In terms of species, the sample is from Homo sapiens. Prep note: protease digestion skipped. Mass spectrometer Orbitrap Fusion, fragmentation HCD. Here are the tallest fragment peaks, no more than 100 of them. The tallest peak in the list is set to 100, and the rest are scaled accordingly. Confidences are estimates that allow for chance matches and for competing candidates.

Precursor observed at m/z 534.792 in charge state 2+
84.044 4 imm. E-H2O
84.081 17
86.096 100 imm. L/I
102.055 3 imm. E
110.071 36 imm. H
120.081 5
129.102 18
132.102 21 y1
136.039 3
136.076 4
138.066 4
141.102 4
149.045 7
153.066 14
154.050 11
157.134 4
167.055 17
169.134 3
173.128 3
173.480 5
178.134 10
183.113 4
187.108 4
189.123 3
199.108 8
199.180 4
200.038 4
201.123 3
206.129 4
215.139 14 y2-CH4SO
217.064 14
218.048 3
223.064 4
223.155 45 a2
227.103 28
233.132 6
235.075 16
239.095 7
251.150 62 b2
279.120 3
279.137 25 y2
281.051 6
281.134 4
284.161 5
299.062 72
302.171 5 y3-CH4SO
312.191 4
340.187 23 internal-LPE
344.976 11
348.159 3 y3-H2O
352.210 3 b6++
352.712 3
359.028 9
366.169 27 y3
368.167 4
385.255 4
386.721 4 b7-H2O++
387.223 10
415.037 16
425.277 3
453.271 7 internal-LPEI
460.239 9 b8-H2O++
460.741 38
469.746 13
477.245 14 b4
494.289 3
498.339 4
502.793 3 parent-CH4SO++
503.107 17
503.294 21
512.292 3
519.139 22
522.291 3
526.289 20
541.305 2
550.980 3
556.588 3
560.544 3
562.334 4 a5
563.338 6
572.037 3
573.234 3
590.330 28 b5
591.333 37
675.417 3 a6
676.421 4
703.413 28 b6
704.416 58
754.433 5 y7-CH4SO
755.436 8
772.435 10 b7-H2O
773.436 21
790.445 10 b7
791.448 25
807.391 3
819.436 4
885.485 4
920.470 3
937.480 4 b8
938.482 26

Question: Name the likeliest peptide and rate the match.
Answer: HLPEILSM(ox)I
Match confidence: 99%

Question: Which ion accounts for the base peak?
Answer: Ion: imm. L/I. m/z: 86.096. Corresponds to the immonium ion of leucine or isoleucine.

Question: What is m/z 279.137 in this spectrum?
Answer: The signal at m/z 279.137 is annotated y2: the last 2 residues (MI), charge 1+.

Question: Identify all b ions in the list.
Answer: b2, b4, b5, b6, b7 and b8.